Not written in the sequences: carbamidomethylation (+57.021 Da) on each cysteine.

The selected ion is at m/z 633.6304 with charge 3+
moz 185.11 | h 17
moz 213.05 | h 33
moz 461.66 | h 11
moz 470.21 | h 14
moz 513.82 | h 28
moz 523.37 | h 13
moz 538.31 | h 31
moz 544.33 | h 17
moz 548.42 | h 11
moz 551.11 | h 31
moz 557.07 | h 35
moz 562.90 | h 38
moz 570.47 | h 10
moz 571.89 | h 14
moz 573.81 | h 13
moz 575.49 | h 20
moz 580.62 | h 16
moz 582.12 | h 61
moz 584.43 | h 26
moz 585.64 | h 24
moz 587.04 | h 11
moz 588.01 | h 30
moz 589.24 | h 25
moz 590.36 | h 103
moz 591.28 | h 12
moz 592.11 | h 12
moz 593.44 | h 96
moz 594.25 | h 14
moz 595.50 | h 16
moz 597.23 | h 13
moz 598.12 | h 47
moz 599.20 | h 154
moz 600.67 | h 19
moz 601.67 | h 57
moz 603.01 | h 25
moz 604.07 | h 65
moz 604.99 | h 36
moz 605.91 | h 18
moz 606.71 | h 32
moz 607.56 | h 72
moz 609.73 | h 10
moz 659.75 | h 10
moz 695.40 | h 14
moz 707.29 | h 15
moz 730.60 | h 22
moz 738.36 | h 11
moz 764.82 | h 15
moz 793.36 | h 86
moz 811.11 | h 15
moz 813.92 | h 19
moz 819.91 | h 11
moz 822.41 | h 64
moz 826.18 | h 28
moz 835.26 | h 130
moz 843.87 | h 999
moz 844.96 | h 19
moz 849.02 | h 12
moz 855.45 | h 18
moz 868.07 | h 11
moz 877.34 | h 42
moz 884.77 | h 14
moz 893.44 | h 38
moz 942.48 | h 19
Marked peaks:
- y13^2+, 793.36
- y14^2+, 843.87
- y15^2+, 893.44
- b2, 213.05
- b11^2+, 603.01
- b10-H2O^2+, 513.82
- y15-H2O^3+ or y15-NH3^3+, 590.36
- y14-H2O^2+ or y14-NH3^2+, 835.26
Peptide matches:
* LVTGDRNNSSCRN(deam)YNK (0.55)
* LVTGDRNNSSCR(cit)NYNK (0.20)
* LVTGDRN(deam)NSSCRNYNK (0.10)
These differ only in where the modification sits.
Measured neutral mass: 1897.869 Da

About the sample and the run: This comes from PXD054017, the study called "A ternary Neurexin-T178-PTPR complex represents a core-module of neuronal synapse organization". The study's record names Mus musculus and Rattus norvegicus. Experimental condition: material: brain membrane fraction; treatment: affinity purification with anti-NRX1-3; method: Orbitrap Elite, CID top10. Peptides were produced with trypsin as the protease. Fragment tolerance: 0.5 m/z.